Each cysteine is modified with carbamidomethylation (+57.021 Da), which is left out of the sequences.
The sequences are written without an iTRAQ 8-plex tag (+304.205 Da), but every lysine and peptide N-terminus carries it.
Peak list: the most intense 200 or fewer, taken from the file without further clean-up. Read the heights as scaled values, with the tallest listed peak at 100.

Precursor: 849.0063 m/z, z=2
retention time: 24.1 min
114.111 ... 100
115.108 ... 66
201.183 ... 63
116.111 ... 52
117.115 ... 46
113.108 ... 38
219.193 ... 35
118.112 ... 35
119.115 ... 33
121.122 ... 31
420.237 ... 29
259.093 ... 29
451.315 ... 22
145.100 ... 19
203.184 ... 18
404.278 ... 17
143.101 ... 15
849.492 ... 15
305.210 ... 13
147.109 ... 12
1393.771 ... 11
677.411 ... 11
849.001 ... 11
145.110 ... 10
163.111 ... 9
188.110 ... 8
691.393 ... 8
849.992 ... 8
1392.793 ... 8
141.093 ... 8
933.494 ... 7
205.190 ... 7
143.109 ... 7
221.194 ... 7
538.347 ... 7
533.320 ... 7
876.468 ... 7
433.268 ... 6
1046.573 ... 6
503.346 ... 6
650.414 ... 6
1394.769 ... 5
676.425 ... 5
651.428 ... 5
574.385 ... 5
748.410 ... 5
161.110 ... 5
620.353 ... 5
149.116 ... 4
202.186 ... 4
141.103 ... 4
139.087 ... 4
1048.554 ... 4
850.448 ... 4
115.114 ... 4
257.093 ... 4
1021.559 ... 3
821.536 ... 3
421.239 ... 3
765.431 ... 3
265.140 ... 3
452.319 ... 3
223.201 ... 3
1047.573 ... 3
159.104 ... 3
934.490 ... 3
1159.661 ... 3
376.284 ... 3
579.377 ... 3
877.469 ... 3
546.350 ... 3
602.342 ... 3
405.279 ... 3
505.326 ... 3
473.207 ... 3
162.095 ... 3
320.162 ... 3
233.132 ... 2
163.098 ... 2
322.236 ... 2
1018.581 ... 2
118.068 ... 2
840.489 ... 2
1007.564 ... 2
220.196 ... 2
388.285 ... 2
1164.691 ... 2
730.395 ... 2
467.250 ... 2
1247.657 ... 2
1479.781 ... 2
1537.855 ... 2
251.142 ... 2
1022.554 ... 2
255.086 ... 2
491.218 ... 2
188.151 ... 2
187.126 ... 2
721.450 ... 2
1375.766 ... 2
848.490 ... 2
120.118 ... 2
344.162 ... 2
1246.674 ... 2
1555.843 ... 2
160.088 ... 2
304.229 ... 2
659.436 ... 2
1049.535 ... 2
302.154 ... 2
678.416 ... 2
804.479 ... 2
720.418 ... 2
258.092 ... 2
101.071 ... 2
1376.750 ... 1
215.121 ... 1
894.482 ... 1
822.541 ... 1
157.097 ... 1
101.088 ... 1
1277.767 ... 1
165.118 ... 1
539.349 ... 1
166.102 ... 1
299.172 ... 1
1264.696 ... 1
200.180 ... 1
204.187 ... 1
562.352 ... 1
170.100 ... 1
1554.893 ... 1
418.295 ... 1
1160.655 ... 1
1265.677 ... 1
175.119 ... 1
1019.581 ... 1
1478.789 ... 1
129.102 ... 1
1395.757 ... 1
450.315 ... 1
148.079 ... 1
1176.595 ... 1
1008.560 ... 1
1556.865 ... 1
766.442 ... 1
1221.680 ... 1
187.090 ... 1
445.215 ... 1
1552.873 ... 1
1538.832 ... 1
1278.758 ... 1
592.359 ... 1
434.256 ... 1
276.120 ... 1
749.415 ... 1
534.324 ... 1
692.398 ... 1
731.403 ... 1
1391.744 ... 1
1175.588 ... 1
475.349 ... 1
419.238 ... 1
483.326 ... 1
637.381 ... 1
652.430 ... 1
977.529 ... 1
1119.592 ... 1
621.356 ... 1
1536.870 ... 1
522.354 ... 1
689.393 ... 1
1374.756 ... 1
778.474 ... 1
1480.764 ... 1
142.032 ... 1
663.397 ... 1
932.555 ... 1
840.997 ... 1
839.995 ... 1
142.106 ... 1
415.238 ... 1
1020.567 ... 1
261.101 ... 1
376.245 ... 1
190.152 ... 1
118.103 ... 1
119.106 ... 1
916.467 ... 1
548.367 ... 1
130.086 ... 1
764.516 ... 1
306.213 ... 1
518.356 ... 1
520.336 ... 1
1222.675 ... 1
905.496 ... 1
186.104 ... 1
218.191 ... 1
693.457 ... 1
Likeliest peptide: DLSQQGLLSK
How sure: 0.99
Elemental formula: C60[13C]14H129N19[15N]2O23 | Theoretical neutral mass: 1695.9981 Da | Precursor mass error: -0.0 ppm | Intensity explained: 51% | Bond coverage: 9 of 9 | Taxon: Microcystis aeruginosa | Observed mass: 1695.998 Da | Order not fixed by the main ion series: none
Fragment annotation:
- 114.11: reporter
- 115.11: reporter
- 116.11: reporter
- 117.12: reporter
- 113.11: reporter
- 118.11: reporter
- 119.12: reporter
- 121.12: reporter
- 420.24: b1
- 451.32: y1
- 305.21: intact tag
- 849.00: p 2+
- 933.49: b6
- 538.35: y2
- 533.32: b2
- 876.47: b5
- 1046.57: b7
- 651.43: y3
- 748.41: b4
- 620.35: b3
- 115.11: reporter
- 821.54: y5
- 421.24: b1 iso1
- 452.32: y1 iso1
- 1047.57: b7 iso1
- 934.49: b6 iso1
- 1159.66: b8
- 877.47: b5 iso1
- 602.34: b3-H2O
- 505.33: a2
- 1018.58: a7
- 840.49: p-NH3 2+
- 1164.69: y8
- 730.40: b4-H2O
- 120.12: reporter
- 720.42: a4
- 101.07: Q immonium
- 822.54: y5 iso1
- 1277.77: y9
- 539.35: y2 iso1
- 299.17: int. QGL
- 1160.66: b8 iso1
- 1019.58: a7 iso1
- 592.36: a3
- 749.42: b4 iso1
- 534.32: b2 iso1
- 731.40: b4-H2O iso1
- 652.43: y3 iso1
- 621.36: b3 iso1
- 841.00: p-NH3 2+ iso1
- 840.00: p-H2O 2+
- 118.10: reporter
- 119.11: reporter
- 916.47: b6-NH3
- 764.52: y4
- 306.21: intact tag iso1
- 520.34: y2-H2O
- 905.50: a6

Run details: The specimen is from Microcystis aeruginosa. The sample: strain: FACHB-905; material: cells; medium: BG-11 with varied phosphorus; time: 7 days; mixed conditions: phosphorus 5.4 mg/L (2 replicates), 0.054 mg/L (3 replicates), 0 mg/L (3 replicates); fraction: SCX fraction 6. The protease used was trypsin. Setup: Q Exactive HF, HCD.